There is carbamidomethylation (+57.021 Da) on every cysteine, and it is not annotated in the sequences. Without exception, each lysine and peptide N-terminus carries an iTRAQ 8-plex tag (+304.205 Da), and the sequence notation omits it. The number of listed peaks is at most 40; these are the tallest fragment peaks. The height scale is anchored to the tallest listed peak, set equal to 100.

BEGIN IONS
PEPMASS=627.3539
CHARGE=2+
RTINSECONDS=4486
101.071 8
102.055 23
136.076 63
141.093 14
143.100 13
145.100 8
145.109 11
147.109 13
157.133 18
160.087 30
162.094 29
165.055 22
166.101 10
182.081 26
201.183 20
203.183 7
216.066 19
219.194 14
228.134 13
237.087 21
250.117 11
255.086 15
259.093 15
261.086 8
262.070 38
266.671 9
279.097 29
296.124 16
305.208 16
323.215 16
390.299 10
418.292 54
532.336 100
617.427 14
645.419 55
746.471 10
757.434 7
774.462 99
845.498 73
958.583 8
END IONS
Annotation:
- 102.055: imm(E)
- 136.076: imm(Y)
- 182.081: y1
- 228.134: int(NL)
- 279.097: y2-NH3
- 296.124: y2
- 390.299: a1
- 418.292: b1
- 532.336: b2
- 617.427: a3
- 645.419: b3
- 746.471: a4
- 757.434: b4-NH3
- 774.462: b4
- 845.498: b5
- 958.583: b6
Putative IDs:
1) LNLEAINY (0.99)
PTMs: only the fixed ones; Calculated monoisotopic mass: 1252.6970 Da; Precursor error: -3.0 ppm; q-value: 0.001; Protein: Galectin-1 (LGALS1, P09382); Protein's organism: Homo sapiens; Observed mass: 1252.693 Da; Cleavage: one end was not made by the enzyme; Order taken from the database: none

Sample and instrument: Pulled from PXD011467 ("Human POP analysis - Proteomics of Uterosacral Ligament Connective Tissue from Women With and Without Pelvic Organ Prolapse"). Sample organism: Homo sapiens. Enzyme used for proteolysis: trypsin. Measurements were performed with Q Exactive as the instrument.